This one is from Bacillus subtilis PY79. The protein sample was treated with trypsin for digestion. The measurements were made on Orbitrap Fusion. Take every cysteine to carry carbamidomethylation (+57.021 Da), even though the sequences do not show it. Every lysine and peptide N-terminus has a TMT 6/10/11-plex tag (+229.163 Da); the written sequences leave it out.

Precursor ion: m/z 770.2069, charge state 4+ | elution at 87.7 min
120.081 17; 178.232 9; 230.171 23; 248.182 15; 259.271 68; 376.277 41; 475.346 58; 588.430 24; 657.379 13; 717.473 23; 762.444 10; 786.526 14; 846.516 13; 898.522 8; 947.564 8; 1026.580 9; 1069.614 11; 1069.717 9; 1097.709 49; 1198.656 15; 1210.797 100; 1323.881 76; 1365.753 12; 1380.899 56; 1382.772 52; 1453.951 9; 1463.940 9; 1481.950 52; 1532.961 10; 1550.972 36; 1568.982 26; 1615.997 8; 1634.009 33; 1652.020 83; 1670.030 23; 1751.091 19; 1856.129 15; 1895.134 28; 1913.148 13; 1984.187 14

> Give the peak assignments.
120.08: imm F, 230.17: tag ion, 376.28: y1, 475.35: y2, 588.43: y3, 717.47: y4, 786.53: b3, 846.52: y5, 947.56: y6, 1069.72: a6, 1097.71: b6, 1210.80: b7, 1323.88: b8, 1380.90: b9, 1453.95: a10, 1463.94: b10-H2O, 1481.95: b10, 1550.97: b11-H2O, 1568.98: b11, 1652.02: b12-H2O, 1670.03: b12, 1751.09: b13-H2O, 1856.13: b14, 1895.13: b15-H2O, 1913.15: b15, 1984.19: b16

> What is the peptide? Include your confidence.
QAKPTILIGTSTVSGAFTEEIVK 0.99
Probable co-eluting peptide: LENAIQQLINR, 2+, precursor 770.95. Ions: 657.38: b4, 898.52: b6, 1026.58: b7, 1069.61: y9, 1198.66: y10